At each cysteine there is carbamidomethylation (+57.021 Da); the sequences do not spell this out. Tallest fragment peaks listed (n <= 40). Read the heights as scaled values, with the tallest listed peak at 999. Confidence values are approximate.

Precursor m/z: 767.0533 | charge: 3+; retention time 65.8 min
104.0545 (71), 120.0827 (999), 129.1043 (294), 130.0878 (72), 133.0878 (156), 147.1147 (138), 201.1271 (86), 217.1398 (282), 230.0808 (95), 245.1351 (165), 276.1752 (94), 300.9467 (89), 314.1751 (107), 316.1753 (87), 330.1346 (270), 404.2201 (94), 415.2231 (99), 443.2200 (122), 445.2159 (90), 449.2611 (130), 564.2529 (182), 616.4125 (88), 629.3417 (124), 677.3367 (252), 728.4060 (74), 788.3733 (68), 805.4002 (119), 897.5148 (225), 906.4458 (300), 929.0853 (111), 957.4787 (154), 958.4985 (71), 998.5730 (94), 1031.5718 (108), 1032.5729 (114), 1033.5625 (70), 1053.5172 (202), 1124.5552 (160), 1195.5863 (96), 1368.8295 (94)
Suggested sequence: MLAELAVNDFAAFTQLCDAAK
Est. probability: 0.99
Modifications: only the fixed ones
Chemical formula: C101H159N25O32S2
Calculated mass: 2298.1024 Da
Precursor mass error: +15.5 ppm
Source protein: Large ribosomal subunit protein bL20 (rplT, A0A1D2LY64)
Taxon: Brochothrix thermosphacta
Neutral mass: 2298.138 Da
Residues whose order the peaks leave open: M1-L2, L5-A6, N8-D9, D18-A20
Annotated peaks: 147.1147: y1 | 404.2201: y4 | 564.2529: y5 | 677.3367: y6 | 805.4002: y7 | 906.4458: y8 | 1053.5172: y9 | 1124.5552: y10 | 1195.5863: y11 | 245.1351: b2 | 316.1753: b3 | 445.2159: b4 | 629.3417: b6 | 728.4060: b7 | 957.4787: b9 | 129.1043: y1-H2O | 130.0878: y1-NH3 | 201.1271: y2-NH3 | 788.3733: y7-NH3 | 217.1398: a2 | 230.0808: int ND | 314.1751: int LAE | 104.0545: imm(M) | 120.0827: imm(F)

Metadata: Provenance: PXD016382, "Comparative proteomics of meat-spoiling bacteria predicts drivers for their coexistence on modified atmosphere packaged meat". Proteins were subjected to digestion with trypsin. Fragmentation was carried out by HCD, with Q Exactive HF-X as the instrument.